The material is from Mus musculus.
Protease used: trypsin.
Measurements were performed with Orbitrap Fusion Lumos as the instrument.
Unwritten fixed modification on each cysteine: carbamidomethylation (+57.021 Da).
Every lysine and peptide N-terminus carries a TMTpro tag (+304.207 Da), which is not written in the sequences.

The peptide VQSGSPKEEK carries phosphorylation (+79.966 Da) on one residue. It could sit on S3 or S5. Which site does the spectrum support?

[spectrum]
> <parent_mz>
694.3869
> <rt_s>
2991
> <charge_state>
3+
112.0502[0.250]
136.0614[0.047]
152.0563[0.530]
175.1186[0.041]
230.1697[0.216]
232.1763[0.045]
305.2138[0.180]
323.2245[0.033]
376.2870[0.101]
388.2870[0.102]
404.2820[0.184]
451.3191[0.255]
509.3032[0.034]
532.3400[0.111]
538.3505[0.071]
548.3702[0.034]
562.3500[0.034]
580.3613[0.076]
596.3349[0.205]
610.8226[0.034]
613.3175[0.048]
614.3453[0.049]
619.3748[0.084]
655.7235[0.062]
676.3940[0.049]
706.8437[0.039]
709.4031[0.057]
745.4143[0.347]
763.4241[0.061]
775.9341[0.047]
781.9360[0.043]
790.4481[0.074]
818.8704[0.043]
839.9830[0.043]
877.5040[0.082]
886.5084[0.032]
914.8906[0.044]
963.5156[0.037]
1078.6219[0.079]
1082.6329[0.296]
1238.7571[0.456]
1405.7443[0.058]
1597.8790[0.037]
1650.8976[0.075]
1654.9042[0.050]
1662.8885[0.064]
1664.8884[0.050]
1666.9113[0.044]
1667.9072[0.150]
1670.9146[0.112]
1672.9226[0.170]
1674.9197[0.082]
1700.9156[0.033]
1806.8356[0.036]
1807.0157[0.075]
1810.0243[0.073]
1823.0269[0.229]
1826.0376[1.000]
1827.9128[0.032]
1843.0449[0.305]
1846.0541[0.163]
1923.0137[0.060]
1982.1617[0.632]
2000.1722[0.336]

Modification site S5, peptide VQSGS[Phospho]PKEEK. Localization to S5 is in line with b3 at 619.3748, b4 at 676.3940 and y6 at 1405.7443; localization to S3 is not.

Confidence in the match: near certain, 99%
Ions assigned: intact tag (305.2138); a1 (376.2870); b1 (404.2820); y1 (451.3191); b2 (532.3400); y2-H2O (562.3500); y2 (580.3613); b3 (619.3748); b4 (676.3940); y3 (709.4031); b5-H3PO4 (745.4143); y9-H3PO4^2+ (790.4481); y5 (1238.7571); y6 (1405.7443)